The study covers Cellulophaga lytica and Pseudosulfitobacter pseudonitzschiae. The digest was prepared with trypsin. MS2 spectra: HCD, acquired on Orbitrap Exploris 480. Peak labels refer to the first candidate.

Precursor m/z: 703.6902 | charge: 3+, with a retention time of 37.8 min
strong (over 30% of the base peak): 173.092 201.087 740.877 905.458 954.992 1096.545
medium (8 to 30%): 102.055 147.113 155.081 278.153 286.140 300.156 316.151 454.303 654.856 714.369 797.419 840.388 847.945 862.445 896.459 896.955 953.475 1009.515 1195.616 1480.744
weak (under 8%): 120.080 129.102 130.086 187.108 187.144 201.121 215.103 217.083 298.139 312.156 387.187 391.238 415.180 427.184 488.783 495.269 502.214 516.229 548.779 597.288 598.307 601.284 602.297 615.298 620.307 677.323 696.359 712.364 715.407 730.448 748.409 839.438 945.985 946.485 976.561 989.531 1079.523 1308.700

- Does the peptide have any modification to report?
  None.

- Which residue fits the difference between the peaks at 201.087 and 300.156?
  The observed gap, 99.069, agrees with the residue mass of valine (V), 99.068.

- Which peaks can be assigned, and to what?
  102.06 [E immonium] | 120.08 [F immonium] | 129.10 [y1-H2O] | 130.09 [y1-NH3] | 147.11 [y1] | 173.09 [a2] | 187.11 [int. VS] | 201.09 [b2] | 215.10 [int. VD] | 217.08 [int. DT] | 278.15 [y2] | 286.14 [int. LGD] | 298.14 [int. VDT-H2O] | 300.16 [b3] | 316.15 [int. VDT] | 387.19 [a4] | 391.24 [y3] | 415.18 [b4] | 516.23 [b5] | 548.78 [y9²⁺] | 598.31 [y10²⁺] | 602.30 [y5-H2O] | 620.31 [y5] | 654.86 [y11²⁺] | 712.36 [y12²⁺] | 740.88 [y13²⁺] | 748.41 [y6] | 797.42 [y14²⁺] | 839.44 [y15-NH3²⁺] | 847.95 [y15²⁺] | 862.45 [y7] | 896.46 [y16-H2O²⁺] | 896.96 [y16-H2O²⁺ isotope] | 905.46 [y16²⁺] | 945.99 [y17-H2O²⁺] | 946.49 [y17-NH3²⁺] | 954.99 [y17²⁺] | 1009.52 [y8] | 1079.52 [y9-NH3] | 1096.55 [y9] | 1195.62 [y10] | 1308.70 [y11] | 1480.74 [y13]

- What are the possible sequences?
  AEVDTLGDLVSFNKNDLMK
Match probability: 0.99

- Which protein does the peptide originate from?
  DNA-directed RNA polymerase subunit alpha (rpoA, F0RF18, Cellulophaga lytica), residues 277 to 295.

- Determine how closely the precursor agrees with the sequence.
  Calculated m/z: 703.6893; error: +1.3 ppm.